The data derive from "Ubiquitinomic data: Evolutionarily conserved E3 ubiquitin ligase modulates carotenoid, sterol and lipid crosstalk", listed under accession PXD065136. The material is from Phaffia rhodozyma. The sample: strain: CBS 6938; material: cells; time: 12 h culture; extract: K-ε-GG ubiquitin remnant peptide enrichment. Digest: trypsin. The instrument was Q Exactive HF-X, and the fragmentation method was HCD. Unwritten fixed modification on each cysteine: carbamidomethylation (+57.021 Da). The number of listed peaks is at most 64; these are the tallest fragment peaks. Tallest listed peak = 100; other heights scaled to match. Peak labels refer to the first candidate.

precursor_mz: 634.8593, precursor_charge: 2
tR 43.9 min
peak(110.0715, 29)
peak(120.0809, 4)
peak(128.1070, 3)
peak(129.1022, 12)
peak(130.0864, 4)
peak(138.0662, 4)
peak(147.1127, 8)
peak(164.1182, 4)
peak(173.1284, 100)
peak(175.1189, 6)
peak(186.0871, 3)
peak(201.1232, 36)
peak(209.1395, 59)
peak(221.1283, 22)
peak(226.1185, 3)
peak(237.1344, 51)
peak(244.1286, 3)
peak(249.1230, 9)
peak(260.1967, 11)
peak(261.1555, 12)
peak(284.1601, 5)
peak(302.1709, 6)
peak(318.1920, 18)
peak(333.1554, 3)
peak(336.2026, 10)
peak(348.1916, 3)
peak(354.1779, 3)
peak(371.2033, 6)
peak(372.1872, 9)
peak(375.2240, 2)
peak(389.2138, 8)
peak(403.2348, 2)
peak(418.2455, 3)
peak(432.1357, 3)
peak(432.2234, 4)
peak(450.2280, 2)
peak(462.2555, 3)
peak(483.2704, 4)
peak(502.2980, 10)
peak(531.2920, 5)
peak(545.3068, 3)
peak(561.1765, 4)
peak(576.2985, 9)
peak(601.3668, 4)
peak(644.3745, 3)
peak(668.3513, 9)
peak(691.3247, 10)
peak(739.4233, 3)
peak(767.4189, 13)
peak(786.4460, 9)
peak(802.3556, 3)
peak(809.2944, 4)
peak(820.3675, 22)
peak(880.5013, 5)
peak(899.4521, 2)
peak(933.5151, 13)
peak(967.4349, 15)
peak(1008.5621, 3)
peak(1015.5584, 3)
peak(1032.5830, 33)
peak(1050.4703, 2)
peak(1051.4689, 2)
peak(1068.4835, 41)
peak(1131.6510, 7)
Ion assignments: 147.1127 y1 +K; 261.1555 y2 +N; 389.2138 y3 +Q; 502.2980 y4 +I; 601.3668 y5 +V; 786.4460 y7 +GQ; 933.5151 y8 +F; 1032.5830 y9 +V; 1131.6510 y10 +V; 237.1344 b2 +HV; 336.2026 b3 +V; 483.2704 b4 +F; 668.3513 b6 +GQ; 767.4189 b7 +V; 880.5013 b8 +I; 1008.5621 b9 +Q; 129.1022 y1-H2O; 130.0864 y1-NH3; 244.1286 y2-NH3; 371.2033 y3-H2O; 372.1872 y3-NH3; 1015.5584 y9-NH3; 318.1920 b3-H2O; 209.1395 a2; 739.4233 a7; 186.0871 int(GQ); 333.1554 int(FGQ); 403.2348 int(VVFG); 432.2234 int(VFGQ); 110.0715 imm H; 120.0809 imm F
Best match: HVVFGQVIQNK
Confidence in the match: 99%
Modified residues: none; Chemical formula: C58H93N17O15; Calculated monoisotopic mass: 1267.7037 Da; Error: +0.3 ppm; Cleavages seen: 9 of 10; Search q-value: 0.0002; Source protein: Peptidyl-prolyl cis-trans isomerase D (A0A0F7SIT2); Residues: 141-151; Residues whose order the peaks leave open: G5-Q6
Likely interfering peptide: TVTFEDNSDIK (2+, m/z 634.80): 201.1232 b2; 260.1967 y2; 302.1709 b3; 375.2240 y3; 462.2555 y4; 576.2985 y5; 691.3247 y6; 820.3675 y7; 967.4349 y8; 1068.4835 y9